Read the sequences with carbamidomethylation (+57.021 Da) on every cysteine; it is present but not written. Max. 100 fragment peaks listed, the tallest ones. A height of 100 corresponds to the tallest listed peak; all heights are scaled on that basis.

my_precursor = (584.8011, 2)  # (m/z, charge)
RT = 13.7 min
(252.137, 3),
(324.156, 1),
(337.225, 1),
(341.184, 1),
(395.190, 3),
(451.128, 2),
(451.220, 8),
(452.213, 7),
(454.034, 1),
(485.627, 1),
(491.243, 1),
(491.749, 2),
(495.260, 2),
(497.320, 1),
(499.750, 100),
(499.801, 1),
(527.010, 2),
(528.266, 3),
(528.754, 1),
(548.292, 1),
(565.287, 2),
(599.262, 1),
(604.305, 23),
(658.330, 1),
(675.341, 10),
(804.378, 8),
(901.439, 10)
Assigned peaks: y6 (604.305) | y7 (675.341) | y8 (804.378) | y9 (901.439) | y9²⁺ (451.220) | y10²⁺ (499.750) | y11²⁺ (528.266) | b6 (565.287) | y10-NH3²⁺ (491.243) | int PPE (324.156) | int PPEA (395.190)
First choice: LGPPEAPSSTGR
ID confidence: 0.99
Also possible: none in contention
Modified residues: none | Chemical formula: C49H81N15O18 | Calculated mass: 1167.5884 Da | Precursor mass error: -0.6 ppm | Explained intensity: 85% | Backbone bonds with an ion: 6 of 11 | Precursor neutral mass: 1167.588 Da | Order not shown by the fragments: P7-R12

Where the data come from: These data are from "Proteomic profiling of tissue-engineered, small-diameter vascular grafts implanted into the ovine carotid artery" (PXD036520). Sample species: Ovis aries. The digestion used trypsin. The mass spectrometer was timsTOF Pro.